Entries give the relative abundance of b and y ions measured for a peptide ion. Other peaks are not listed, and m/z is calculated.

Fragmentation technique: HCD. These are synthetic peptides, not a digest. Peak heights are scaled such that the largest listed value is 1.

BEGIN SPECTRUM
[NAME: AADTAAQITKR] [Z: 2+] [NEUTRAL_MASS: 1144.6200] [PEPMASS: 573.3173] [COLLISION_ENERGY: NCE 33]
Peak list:
143.0815=0.300 b2
175.1190=0.240 y1
258.1085=0.270 b3
303.2139=0.040 y2
359.1561=0.260 b4
394.2429=0.120 y7++
404.2616=0.180 y3
430.1932=0.170 b5
444.7667=0.330 y8++
501.2303=0.060 b6
502.2802=0.460 y9++
517.3456=0.290 y4
537.7988=0.180 y10++
645.4042=0.470 y5
716.4413=1.000 y6
787.4785=0.660 y7
888.5261=0.320 y8
1003.5531=0.480 y9
1074.5902=0.060 y10
END SPECTRUM

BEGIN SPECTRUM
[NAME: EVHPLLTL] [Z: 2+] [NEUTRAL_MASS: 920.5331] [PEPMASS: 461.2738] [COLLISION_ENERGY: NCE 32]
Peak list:
132.1019=0.770 y1
229.1183=0.020 b2
233.1496=0.650 y2
366.1772=1.000 b3
463.2299=0.130 b4
576.3140=0.530 b5
689.3981=0.520 b6
790.4457=0.110 b7
END SPECTRUM

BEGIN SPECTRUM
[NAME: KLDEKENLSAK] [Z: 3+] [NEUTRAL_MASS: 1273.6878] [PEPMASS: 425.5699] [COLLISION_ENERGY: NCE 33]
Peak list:
147.1128=1.000 y1
218.1499=0.536 y2
242.1863=0.107 b2
305.1819=0.857 y3
357.2133=0.214 b3
372.2003=0.036 b6++
395.2269=0.250 y7++
418.2660=0.357 y4
429.2218=0.071 b7++
459.7482=0.179 y8++
486.2558=0.179 b4
517.2617=0.500 y9++
532.3090=0.393 y5
564.7984=0.071 b10++
573.8037=0.464 y10++
614.3508=0.107 b5
661.3515=0.714 y6
743.3934=0.071 b6
789.4465=0.286 y7
857.4363=0.071 b7
918.4891=0.143 y8
1033.5160=0.107 y9
END SPECTRUM

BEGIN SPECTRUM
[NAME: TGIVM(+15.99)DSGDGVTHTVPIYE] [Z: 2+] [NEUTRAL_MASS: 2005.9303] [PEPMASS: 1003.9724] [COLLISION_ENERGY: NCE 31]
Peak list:
148.0604=0.050 y1
159.0764=0.090 b2
272.1605=0.760 b3
311.1237=0.970 y2
371.2289=0.180 b4
424.2078=0.040 y3
518.2643=0.060 b5
521.2606=1.000 y4
620.3290=0.050 y5
633.2913=0.070 b6
643.7877=0.030 b13++
694.3115=0.080 b14++
720.3232=0.020 b7
743.8458=0.060 b15++
745.3439=0.090 y14++
792.3721=0.040 b16++
848.9142=0.010 b17++
858.4356=0.040 y7
892.3717=0.030 b9
930.4459=0.010 b18++
949.3931=0.010 b10
959.4833=0.040 y8
1048.4615=0.020 b11
1115.5731=0.040 y10
1149.5093=0.020 b12
1230.6001=0.020 y11
1286.5681=0.030 b13
1287.6216=0.060 y12
1374.6536=0.040 y13
1387.6158=0.080 b14
1486.6842=0.130 b15
1489.6805=0.060 y14
1636.7159=0.040 y15
END SPECTRUM

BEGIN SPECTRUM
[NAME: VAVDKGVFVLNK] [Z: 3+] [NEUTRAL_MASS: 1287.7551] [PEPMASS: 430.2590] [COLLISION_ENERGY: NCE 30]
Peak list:
147.1128=0.290 y1
171.1128=0.710 b2
261.1557=0.740 y2
270.1812=0.030 b3
374.2398=0.550 y3
385.2082=0.030 b4
452.7844=0.500 y8++
473.3082=0.240 y4
510.2979=0.520 y9++
513.3031=0.050 b5
559.8320=0.590 y10++
570.3246=0.190 b6
595.3506=1.000 y11++
620.3766=0.430 y5
669.3930=0.110 b7
719.4450=0.110 y6
776.4665=0.750 y7
816.4614=0.190 b8
904.5615=0.140 y8
1019.5884=0.220 y9
END SPECTRUM

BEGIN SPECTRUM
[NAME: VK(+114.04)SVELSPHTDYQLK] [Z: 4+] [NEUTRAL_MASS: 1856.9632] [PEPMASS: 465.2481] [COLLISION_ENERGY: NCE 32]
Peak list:
147.1128=0.290 y1
171.6104=0.010 b2++
260.1969=0.200 y2
329.1819=0.010 b5++
342.2136=0.150 b2
388.2554=0.030 y3
429.2456=0.290 b3
444.2261=0.180 y11+++
452.7298=0.820 y7++
477.2489=0.010 y12+++
501.2562=1.000 y8++
528.3140=0.160 b4
544.7722=0.340 y9++
551.3188=0.210 y4
601.3142=0.190 y10++
665.8355=0.230 y11++
666.3457=0.290 y5
715.3698=0.050 y12++
758.8857=0.070 y13++
767.3934=0.460 y6
770.4407=0.030 b6
904.4523=0.210 y7
1001.5051=0.280 y8
1088.5371=0.080 y9
1201.6212=0.030 y10
END SPECTRUM